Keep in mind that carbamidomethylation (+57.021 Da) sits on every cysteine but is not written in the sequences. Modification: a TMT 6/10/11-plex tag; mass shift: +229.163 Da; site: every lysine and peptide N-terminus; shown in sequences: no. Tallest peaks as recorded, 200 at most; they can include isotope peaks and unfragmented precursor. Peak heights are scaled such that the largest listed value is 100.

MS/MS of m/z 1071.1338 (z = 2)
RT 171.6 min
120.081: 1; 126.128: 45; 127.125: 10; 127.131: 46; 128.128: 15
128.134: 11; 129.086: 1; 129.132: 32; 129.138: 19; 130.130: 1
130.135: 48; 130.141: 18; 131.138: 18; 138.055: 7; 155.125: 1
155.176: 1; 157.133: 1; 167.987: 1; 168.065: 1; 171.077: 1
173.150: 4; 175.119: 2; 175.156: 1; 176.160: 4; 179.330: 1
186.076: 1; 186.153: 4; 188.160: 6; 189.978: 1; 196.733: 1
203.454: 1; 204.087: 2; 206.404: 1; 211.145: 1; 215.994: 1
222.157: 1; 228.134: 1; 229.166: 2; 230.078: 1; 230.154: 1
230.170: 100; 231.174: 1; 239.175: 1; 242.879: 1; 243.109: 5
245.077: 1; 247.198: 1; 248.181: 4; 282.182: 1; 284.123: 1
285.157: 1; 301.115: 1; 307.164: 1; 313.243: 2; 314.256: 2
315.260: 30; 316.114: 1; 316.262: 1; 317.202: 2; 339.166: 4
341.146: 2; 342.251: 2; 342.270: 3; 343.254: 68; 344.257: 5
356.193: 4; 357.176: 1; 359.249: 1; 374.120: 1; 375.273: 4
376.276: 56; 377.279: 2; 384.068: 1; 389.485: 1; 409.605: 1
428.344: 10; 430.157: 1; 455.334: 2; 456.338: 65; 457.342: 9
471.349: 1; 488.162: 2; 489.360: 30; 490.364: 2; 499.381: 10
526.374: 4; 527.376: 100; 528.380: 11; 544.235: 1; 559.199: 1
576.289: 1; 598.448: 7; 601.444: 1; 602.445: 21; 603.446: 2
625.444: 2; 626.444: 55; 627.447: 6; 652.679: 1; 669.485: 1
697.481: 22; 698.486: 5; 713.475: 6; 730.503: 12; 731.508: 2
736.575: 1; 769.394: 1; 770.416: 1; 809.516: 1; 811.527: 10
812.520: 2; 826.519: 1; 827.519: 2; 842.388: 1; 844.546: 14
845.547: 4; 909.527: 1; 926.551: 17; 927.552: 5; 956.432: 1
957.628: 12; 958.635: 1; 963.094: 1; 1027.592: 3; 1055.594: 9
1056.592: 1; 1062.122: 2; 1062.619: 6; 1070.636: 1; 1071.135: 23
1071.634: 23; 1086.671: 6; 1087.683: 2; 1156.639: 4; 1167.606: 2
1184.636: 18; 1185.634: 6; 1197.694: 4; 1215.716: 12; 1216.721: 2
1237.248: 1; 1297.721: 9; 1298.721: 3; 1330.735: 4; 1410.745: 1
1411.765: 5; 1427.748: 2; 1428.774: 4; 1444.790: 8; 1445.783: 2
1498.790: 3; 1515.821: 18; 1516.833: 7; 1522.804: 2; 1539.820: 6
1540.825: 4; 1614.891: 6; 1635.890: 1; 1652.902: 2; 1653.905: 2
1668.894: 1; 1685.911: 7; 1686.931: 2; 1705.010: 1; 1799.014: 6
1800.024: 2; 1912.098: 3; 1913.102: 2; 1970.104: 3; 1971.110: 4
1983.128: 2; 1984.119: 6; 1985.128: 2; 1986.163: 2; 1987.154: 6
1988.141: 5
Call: LLAVANDEELNQLLK
Estimated confidence: almost certain, 99%
Elemental formula: C90[13C]8H167N21[15N]2O29
Explained intensity: 88%
Bonds covered: 14 of 14
Residues whose order the peaks leave open: none
Fragment annotation: [(376.276, "y1"), (489.360, "y2"), (602.445, "y3"), (730.503, "y4"), (844.546, "y5"), (957.628, "y6"), (1086.671, "y7"), (1215.716, "y8"), (1330.735, "y9"), (1444.790, "y10"), (1515.821, "y11"), (1614.891, "y12"), (1799.014, "y14"), (343.254, "b1"), (456.338, "b2"), (527.376, "b3"), (626.444, "b4"), (697.481, "b5"), (811.527, "b6"), (926.551, "b7"), (1055.594, "b8"), (1184.636, "b9"), (1297.721, "b10"), (1411.765, "b11"), (1539.820, "b12"), (1652.902, "b13"), (359.249, "y1-NH3"), (471.349, "y2-H2O"), (713.475, "y4-NH3"), (827.519, "y5-NH3"), (1197.694, "y8-H2O"), (1427.748, "y10-NH3"), (1498.790, "y11-NH3"), (1668.894, "y13-NH3"), (909.527, "b7-NH3"), (1167.606, "b9-NH3"), (1522.804, "b12-NH3"), (1635.890, "b13-NH3"), (315.260, "a1"), (428.344, "a2"), (499.381, "a3"), (598.448, "a4"), (669.485, "a5"), (1156.639, "a9"), (1062.122, "p-H2O++"), (1062.619, "p-NH3++"), (1071.135, "p++"), (228.134, "int. LN"), (230.078, "int. ND"), (243.109, "int. NQ"), (245.077, "int. DE"), (285.157, "int. VAN"), (301.115, "int. AND"), (339.166, "int. ELN-H2O"), (356.193, "int. LNQ"), (357.176, "int. ELN"), (374.120, "int. DEE"), (430.157, "int. ANDE"), (488.162, "int. NDEE"), (230.170, "cleaved tag"), (126.128, "reporter"), (127.125, "reporter"), (127.131, "reporter"), (128.128, "reporter"), (128.134, "reporter"), (129.132, "reporter"), (129.138, "reporter"), (130.130, "reporter"), (130.135, "reporter"), (130.141, "reporter"), (131.138, "reporter"), (231.174, "cleaved tag 13C"), (316.262, "a1 13C"), (344.257, "b1 13C"), (377.279, "y1 13C"), (457.342, "b2 13C"), (490.364, "y2 13C"), (528.380, "b3 13C"), (603.446, "y3 13C"), (627.447, "b4 13C"), (698.486, "b5 13C"), (731.508, "y4 13C"), (845.547, "y5 13C"), (927.552, "b7 13C"), (958.635, "y6 13C"), (1056.592, "b8 13C"), (1071.634, "p++ 13C"), (1087.683, "y7 13C"), (1185.634, "b9 13C"), (1216.721, "y8 13C"), (1298.721, "b10 13C"), (1445.783, "y10 13C"), (1516.833, "y11 13C"), (1540.825, "b12 13C"), (1653.905, "b13 13C"), (1800.024, "y14 13C")]

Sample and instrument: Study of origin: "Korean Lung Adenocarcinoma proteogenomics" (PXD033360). organism=Homo sapiens. Experimental condition: material: lung tissue; clinical group: never-smoker lung adenocarcinoma without EGFR or ALK alteration; extract: tryptic peptides, high-pH reversed-phase fraction, global proteome; fraction: 4. Digestion was done with trypsin. The mass spectrometer used was Q Exactive, with HCD as the fragmentation method.